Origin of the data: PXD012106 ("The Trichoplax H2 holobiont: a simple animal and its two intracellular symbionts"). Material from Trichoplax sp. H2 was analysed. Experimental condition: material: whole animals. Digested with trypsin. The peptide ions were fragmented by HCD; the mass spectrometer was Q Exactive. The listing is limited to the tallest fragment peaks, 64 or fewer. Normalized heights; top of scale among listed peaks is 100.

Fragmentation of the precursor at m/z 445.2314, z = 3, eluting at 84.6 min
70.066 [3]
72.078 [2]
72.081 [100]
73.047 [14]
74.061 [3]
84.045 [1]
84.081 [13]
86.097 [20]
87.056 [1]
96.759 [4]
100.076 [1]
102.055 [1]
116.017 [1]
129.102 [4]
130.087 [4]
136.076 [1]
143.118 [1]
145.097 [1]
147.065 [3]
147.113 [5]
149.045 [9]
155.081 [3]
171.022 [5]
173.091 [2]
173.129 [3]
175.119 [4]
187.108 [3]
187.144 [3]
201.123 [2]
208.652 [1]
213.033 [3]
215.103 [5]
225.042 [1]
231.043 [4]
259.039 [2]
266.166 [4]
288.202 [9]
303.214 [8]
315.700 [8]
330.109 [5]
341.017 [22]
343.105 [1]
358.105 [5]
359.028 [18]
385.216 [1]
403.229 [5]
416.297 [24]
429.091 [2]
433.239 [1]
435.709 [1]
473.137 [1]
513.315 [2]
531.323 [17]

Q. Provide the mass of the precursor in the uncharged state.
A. 1332.672 Da, calculated as (m/z − 1.00728) × 3.

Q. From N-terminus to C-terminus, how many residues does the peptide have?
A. It contains 11 residues.

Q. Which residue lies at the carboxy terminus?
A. That is lysine (K).

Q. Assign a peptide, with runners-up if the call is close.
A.
- MTNEEVVDLRK	0.99

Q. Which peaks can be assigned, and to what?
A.
- y1 +K, 147.113
- y1(2+), 74.061
- y2 +R, 303.214
- y3 +L, 416.297
- y3(2+), 208.652
- y4 +D, 531.323
- y4(2+), 266.166
- y5(2+) +V, 315.700
- y1-18, 129.102
- y1-17, 130.087
- y4-18, 513.315
- b3-17, 330.109
- int(VD-28), 187.108
- int(VD), 215.103
- int(DLR), 385.216
- Imm-V, 72.081
- Imm-E-18, 84.045
- Imm-K-17, 84.081
- Imm-L/I, 86.097
- Imm-N, 87.056
- Imm-E, 102.055

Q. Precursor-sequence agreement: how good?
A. The calculated m/z is 445.2309, so the error is +1.2 ppm.

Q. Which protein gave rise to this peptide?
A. Uncharacterized protein (TRIADDRAFT_56671, B3RW96, Trichoplax adhaerens), residues 1 to 11.

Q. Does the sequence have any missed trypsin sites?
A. 1, namely after R10.